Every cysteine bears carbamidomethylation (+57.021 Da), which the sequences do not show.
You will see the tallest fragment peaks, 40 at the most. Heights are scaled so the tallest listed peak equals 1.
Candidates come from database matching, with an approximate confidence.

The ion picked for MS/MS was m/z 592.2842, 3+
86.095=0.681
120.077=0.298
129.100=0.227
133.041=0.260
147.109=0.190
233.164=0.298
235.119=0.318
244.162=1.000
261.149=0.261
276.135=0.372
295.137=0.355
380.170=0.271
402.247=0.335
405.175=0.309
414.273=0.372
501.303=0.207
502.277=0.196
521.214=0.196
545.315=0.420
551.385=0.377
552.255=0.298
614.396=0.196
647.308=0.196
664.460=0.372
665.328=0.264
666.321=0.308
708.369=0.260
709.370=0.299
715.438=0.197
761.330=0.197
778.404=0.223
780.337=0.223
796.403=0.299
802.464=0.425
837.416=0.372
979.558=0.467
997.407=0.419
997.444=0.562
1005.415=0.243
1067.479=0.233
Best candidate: IFFQELCEYMGLPK (90%)
Mods: only the fixed ones; Calculated mass: 1773.8470 Da; Error: -9.1 ppm; Bond coverage: 7 of 13; Protein match: Pre-mRNA-splicing factor CWC22 homolog (CWC22, Q9HCG8); Location: 585-598; Species: Homo sapiens; Measured neutral mass: 1773.831 Da
Fragment matches: 86.095 is imm L/I; 129.100 is y1-H2O; 133.041 is imm C(cam); 233.164 is a2; 244.162 is y2; 405.175 is int(FQE); 414.273 is y4; 545.315 is y5; 647.308 is b5-H2O; 665.328 is b5; 708.369 is y6; 778.404 is b6; 837.416 is y7; 997.444 is y8; 1067.479 is b8

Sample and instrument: The sample was prepared from Homo sapiens. Conditions of this sample: strain: 201B7 induced pluripotent stem cell line (passage 32); material: cell lysate tryptic digest. Peptides were generated by digestion with trypsin. Instrument used: TripleTOF 5600.